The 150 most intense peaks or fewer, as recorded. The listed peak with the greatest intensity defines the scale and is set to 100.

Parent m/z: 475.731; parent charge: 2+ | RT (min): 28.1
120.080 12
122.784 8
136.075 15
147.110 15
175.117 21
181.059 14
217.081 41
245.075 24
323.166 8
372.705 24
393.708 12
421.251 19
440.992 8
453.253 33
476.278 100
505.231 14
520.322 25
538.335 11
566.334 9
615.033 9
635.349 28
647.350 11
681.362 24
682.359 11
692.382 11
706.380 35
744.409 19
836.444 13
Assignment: DEADVFVR (prob. 0.99)
Formula: C41H63N11O15; Calculated mass: 949.4505 Da; Matched intensity: 36%; Backbone bonds with an ion: 5 of 7; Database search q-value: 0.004
Fragment annotation: F immonium at 120.080 | y1+ at 175.117 | a2+ at 217.081 | b2+ at 245.075 | y3+ at 421.251 | y4+ at 520.322 | y5+ at 635.349 | y6+ at 706.380

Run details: Enzymatic digestion was performed using trypsin. Spectra were recorded on Orbitrap Exploris 480 using HCD fragmentation.